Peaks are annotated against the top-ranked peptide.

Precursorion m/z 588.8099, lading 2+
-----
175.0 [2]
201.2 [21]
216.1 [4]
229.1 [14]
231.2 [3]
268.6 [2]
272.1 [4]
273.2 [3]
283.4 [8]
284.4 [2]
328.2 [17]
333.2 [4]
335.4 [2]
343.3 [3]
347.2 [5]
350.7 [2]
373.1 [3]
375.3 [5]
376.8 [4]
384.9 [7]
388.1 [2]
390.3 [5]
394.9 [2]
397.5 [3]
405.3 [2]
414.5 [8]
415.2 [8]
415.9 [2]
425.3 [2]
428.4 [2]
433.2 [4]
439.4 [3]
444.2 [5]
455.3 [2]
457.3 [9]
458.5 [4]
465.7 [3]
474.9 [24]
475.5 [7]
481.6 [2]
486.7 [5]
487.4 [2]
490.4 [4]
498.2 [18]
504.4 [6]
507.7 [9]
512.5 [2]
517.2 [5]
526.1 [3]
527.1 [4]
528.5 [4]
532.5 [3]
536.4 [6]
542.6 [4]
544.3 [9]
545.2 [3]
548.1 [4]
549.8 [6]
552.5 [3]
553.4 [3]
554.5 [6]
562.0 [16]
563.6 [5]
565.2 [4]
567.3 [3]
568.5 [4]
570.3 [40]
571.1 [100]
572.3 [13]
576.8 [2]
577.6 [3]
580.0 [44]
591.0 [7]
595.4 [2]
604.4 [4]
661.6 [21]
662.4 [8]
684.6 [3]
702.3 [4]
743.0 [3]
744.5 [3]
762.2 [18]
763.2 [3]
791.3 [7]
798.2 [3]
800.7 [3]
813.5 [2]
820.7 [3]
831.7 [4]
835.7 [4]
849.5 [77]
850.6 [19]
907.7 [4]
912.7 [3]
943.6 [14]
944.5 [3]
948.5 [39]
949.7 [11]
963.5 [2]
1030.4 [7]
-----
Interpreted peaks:
ion	m/z
y3	347.2
y5	604.4
y6	661.6
y7	762.2
y8	849.5
y9	948.5
y9++	474.9
b2	229.1
b3	328.2
b4	415.2
b7	702.3
b9	943.6
b10	1030.4
y4-H2O	457.3
b5-H2O	498.2
a2	201.2
p-H2O++	580.0
y7 13C	763.2
y8 13C	850.6
b9 13C	944.5
y9 13C	949.7
Best hit: DLVSTGEQISK (confidence 0.99)
Matched intensity: 45%
Cleavages seen: 9 of 10
Observed mass: 1175.605 Da
Order not shown by the fragments: D1-L2

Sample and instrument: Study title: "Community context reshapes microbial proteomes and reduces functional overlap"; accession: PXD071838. Digestion of the proteins employed trypsin. The fragmentation method was CID. MS2 resolution: low (0.5 m/z tolerance).